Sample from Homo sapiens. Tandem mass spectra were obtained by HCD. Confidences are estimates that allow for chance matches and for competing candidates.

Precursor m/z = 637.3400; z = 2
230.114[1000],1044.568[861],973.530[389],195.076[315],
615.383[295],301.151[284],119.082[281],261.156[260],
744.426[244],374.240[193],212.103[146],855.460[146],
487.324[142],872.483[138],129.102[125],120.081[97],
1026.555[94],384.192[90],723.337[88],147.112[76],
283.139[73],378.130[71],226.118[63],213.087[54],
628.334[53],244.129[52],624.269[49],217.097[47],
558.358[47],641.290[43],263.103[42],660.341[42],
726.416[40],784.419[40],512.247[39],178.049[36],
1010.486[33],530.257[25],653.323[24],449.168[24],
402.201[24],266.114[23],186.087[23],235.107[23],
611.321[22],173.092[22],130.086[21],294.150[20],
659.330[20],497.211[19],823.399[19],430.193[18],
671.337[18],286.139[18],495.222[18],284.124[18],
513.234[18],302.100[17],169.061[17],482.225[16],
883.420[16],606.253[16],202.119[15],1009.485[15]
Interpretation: TQATQEGALLNK
Estimated probability: 0.99
Chemical formula: C53H92N16O20 | Calculated monoisotopic mass: 1272.6674 Da | Error: -1.5 ppm | Backbone bonds with an ion: 10 of 11 | Protein match: Protein 4.2 (EPB42, P16452) | Protein positions: 233-244 | Protein's organism: Homo sapiens | Measured neutral mass: 1272.665 Da | Order taken from the database: T1-Q2
Marked peaks: [(147.112, "y1"), (261.156, "y2"), (374.240, "y3"), (487.324, "y4"), (558.358, "y5"), (615.383, "y6"), (744.426, "y7"), (872.483, "y8"), (973.530, "y9"), (1044.568, "y10"), (230.114, "b2"), (301.151, "b3"), (402.201, "b4"), (530.257, "b5"), (129.102, "y1-H2O"), (130.086, "y1-NH3"), (244.129, "y2-NH3"), (726.416, "y7-H2O"), (855.460, "y8-NH3"), (1026.555, "y10-H2O"), (212.103, "b2-H2O"), (213.087, "b2-NH3"), (283.139, "b3-H2O"), (284.124, "b3-NH3"), (384.192, "b4-H2O"), (512.247, "b5-H2O"), (513.234, "b5-NH3"), (641.290, "b6-H2O"), (883.420, "b9-NH3"), (202.119, "a2"), (628.334, "precursor-H2O++"), (173.092, "int AT"), (430.193, "int ATQE")]